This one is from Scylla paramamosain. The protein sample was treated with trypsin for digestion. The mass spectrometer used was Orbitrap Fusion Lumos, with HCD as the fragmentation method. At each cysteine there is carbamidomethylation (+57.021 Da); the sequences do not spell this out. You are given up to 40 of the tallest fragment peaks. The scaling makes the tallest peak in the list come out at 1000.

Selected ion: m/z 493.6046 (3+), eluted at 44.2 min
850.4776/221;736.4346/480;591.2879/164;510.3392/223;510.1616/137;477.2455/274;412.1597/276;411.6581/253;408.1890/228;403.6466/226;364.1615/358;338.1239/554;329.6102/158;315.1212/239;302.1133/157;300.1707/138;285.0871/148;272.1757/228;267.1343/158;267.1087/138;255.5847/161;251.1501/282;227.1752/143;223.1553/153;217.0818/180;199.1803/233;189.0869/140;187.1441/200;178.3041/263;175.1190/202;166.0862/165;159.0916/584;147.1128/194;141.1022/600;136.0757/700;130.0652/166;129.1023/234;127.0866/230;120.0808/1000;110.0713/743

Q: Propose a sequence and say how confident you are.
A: IWDTINPEHILK
ID confidence: high, 99%

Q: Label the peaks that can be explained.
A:
- 147.1128: y1
- 187.1441: y3++
- 510.3392: y4
- 736.4346: y6
- 850.4776: y7
- 300.1707: b2
- 129.1023: y1-H2O
- 272.1757: a2
- 364.1615: int. PEH
- 477.2455: int. PEHI
- 110.0713: immonium H
- 159.0916: immonium W

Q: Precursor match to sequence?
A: A theoretical m/z of 493.6049 puts the error at -0.6 ppm.

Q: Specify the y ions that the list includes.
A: y1, y3, y4, y6 and y7.

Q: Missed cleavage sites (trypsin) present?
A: Zero.